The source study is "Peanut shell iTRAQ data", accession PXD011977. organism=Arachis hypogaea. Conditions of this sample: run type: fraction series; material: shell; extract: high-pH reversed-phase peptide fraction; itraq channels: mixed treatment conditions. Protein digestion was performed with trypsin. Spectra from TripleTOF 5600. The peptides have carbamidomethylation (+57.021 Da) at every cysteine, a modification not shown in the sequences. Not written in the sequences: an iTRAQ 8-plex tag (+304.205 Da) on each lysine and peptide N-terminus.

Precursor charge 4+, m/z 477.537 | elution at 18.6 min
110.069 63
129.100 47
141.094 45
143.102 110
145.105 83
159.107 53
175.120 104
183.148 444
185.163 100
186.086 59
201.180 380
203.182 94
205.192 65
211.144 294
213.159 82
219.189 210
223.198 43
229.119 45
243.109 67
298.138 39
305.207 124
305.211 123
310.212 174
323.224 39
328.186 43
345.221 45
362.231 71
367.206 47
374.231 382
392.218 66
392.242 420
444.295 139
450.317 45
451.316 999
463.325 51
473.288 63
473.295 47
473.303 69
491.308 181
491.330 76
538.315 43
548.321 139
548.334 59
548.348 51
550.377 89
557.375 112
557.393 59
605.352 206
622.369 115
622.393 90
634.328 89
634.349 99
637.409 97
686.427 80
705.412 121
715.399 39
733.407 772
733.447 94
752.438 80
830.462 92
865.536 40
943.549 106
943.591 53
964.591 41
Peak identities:
- 451.316: y1
- 550.377: y2
- 637.409: y3
- 752.438: y4
- 865.536: y5
- 964.591: y6
- 392.242: b1
- 491.308: b2
- 548.334: b3
- 605.352: b4
- 733.407: b5
- 830.462: b6
- 943.549: b7
- 310.212: y3-H2O²⁺
- 473.303: b2-H2O
- 715.399: b5-H2O
- 463.325: a2
- 705.412: a5
- 473.288: prec-NH3⁴⁺
- 183.148: internal PI-CO
- 185.163: internal IV-CO
- 186.086: internal GQ
- 211.144: internal PI
- 213.159: internal IV
- 243.109: internal GGQ
- 328.186: internal VID
- 305.211: intact tag
Likeliest peptide: SVGGQPIVIDSVK - confident, 99%
Formula: C71[13C]14H147N21[15N]2O25 | Matched intensity: 58% | Bonds covered: 12 of 12 | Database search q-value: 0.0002